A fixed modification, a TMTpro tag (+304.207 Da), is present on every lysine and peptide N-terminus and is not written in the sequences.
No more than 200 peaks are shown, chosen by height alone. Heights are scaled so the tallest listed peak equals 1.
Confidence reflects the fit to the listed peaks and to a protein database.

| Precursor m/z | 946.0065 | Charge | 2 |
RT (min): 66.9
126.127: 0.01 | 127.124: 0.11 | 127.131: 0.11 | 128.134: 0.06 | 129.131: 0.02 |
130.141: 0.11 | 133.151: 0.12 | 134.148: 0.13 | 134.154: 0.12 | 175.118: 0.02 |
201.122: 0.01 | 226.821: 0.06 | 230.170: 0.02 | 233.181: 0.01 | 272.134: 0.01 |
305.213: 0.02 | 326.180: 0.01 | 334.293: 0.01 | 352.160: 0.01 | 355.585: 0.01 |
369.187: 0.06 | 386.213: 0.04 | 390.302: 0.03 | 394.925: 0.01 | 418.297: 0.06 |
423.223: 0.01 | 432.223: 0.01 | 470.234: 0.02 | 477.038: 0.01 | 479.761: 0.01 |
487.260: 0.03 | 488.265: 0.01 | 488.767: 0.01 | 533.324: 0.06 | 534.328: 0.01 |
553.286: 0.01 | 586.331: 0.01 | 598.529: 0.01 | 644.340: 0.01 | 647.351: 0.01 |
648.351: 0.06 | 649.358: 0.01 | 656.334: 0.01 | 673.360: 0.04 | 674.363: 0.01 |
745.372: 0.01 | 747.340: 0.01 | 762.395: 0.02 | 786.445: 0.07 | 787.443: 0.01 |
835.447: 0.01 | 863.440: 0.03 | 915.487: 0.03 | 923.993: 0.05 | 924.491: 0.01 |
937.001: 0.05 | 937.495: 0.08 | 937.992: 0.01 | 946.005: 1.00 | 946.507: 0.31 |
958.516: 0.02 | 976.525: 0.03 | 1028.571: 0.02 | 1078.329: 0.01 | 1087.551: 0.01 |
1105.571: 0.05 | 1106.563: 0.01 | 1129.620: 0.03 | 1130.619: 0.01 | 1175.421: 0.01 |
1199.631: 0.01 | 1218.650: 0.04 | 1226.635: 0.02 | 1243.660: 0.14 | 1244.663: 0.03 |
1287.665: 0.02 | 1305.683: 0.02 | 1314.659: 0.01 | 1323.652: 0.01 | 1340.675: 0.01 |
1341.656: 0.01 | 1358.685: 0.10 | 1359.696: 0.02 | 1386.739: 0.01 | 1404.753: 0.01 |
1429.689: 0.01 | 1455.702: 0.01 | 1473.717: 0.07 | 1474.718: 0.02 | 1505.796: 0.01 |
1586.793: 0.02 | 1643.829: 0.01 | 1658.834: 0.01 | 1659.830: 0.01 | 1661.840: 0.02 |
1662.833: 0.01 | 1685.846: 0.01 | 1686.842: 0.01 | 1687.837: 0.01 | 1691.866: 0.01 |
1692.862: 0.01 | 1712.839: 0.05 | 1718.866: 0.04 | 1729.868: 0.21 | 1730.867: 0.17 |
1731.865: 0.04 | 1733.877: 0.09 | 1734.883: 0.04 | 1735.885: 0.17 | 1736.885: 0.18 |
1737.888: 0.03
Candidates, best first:
  LDDNTIEISVTPNR - very high, 99%
Modifications: only the fixed ones; Error: -1.8 ppm; Intensity explained: 72%; Backbone bonds with an ion: 12 of 13; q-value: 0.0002
Peak labels: 126.127 -> reporter ion, 127.124 -> reporter ion, 127.131 -> reporter ion, 128.134 -> reporter ion, 129.131 -> reporter ion, 130.141 -> reporter ion, 133.151 -> reporter ion, 134.148 -> reporter ion, 134.154 -> reporter ion, 175.118 -> y1, 201.122 -> internal IS, 272.134 -> y2-NH3, 305.213 -> whole tag, 369.187 -> y3-NH3, 386.213 -> y3, 390.302 -> a1, 418.297 -> b1, 470.234 -> y4-NH3, 487.260 -> y4, 488.265 -> y4 iso1, 533.324 -> b2, 534.328 -> b2 iso1, 586.331 -> y5, 648.351 -> b3, 649.358 -> b3 iso1, 656.334 -> y6-NH3, 673.360 -> y6, 674.363 -> y6 iso1, 745.372 -> b4-NH3, 762.395 -> b4, 786.445 -> y7, 787.443 -> y7 iso1, 835.447 -> a5, 863.440 -> b5, 915.487 -> y8, 937.001 -> precursor-H2O 2+, 937.495 -> precursor-NH3 2+, 937.992 -> precursor-NH3 2+ iso1, 946.005 -> precursor 2+, 946.507 -> precursor 2+ iso1, 958.516 -> b6-H2O, 976.525 -> b6, 1028.571 -> y9, 1087.551 -> b7-H2O, 1105.571 -> b7, 1129.620 -> y10, 1130.619 -> y10 iso1, 1218.650 -> b8, 1226.635 -> y11-NH3, 1243.660 -> y11, 1244.663 -> y11 iso1, 1287.665 -> b9-H2O, 1305.683 -> b9, 1340.675 -> y12-H2O, 1341.656 -> y12-NH3, 1358.685 -> y12, 1359.696 -> y12 iso1, 1386.739 -> b10-H2O, 1404.753 -> b10, 1455.702 -> y13-H2O, 1473.717 -> y13, 1474.718 -> y13 iso1, 1505.796 -> b11

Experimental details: For digestion, trypsin was used. Mass spectrometer used: Orbitrap Fusion Lumos.